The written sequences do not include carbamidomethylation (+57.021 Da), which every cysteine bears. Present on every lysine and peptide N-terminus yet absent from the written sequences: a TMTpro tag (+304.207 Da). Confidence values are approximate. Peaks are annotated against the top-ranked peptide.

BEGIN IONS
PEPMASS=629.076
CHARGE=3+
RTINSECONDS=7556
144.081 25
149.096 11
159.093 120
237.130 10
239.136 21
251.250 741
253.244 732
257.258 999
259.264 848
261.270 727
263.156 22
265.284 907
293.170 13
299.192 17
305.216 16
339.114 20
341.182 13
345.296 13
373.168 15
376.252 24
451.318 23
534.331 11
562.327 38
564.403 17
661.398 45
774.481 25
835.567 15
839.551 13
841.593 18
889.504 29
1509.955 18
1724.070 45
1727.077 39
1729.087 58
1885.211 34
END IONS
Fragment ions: 451.32 (y1 +K), 564.40 (y2 +L), 1509.96 (y7), 376.25 (b1 +A), 562.33 (b2 +W), 661.40 (b3 +V), 774.48 (b4 +L), 889.50 (b5 +D), 534.33 (a2), 1885.21 (prec), 159.09 (immonium W), 305.22 (whole tag)
Call: AWVLDKLK
Certainty: 0.90
Runners-up: none found
Modified residues: only the fixed ones
Intensity explained: 7%
Backbone bonds with an ion: 7 of 7
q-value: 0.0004

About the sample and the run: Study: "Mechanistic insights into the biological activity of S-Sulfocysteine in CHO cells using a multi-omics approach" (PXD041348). Sample source (organism): Cricetulus griseus. Conditions of this sample: run type: fraction series; strain: CHO-K1 GS; material: cells; extract: tryptic peptides, high pH reversed-phase fraction; fraction: fraction 4. The digesting enzyme was trypsin. MS instrument: timsTOF Pro.